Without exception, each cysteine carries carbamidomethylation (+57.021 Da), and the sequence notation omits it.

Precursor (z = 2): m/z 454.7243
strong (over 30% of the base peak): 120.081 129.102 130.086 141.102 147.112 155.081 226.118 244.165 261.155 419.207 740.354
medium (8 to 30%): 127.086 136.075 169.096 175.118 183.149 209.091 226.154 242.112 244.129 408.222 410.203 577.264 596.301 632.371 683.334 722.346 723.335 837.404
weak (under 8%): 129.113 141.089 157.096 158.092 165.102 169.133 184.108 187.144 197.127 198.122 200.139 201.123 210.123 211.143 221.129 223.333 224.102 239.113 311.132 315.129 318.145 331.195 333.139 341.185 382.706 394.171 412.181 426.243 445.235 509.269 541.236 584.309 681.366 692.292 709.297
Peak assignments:
740.354	y7+
129.102	y1-H2O+
120.081	imm(F)
419.207	y8++
141.102	a2+
147.112	y1+
261.155	y2+
226.118	b3+
155.081	internal PG
130.086	y1-NH3+
683.334	y6+
169.096	b2+
596.301	y5+
242.112	internal PGS
244.129	y2-NH3+
127.086	internal PG-CO
837.404	y8+
408.222	y3+
410.203	y8-H2O++
722.346	y7-H2O+
509.269	y4+
333.139	internal GSST
224.102	internal PGS-H2O
198.122	a3+
Suggested sequence: APGSSTFNK
Probability: 99%
Alternatives: none close
Molecular formula: C39H61N11O14; Precursor error: -6.5 ppm; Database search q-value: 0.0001; Residues whose order the peaks leave open: none

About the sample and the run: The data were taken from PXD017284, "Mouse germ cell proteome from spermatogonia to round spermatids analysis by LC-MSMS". This sample is of Mus musculus origin. Conditions of this sample: material: male germ cells; fraction: fraction 2. Digestion of the proteins employed trypsin. Spectra were acquired by HCD fragmentation; the instrument was Q Exactive HF.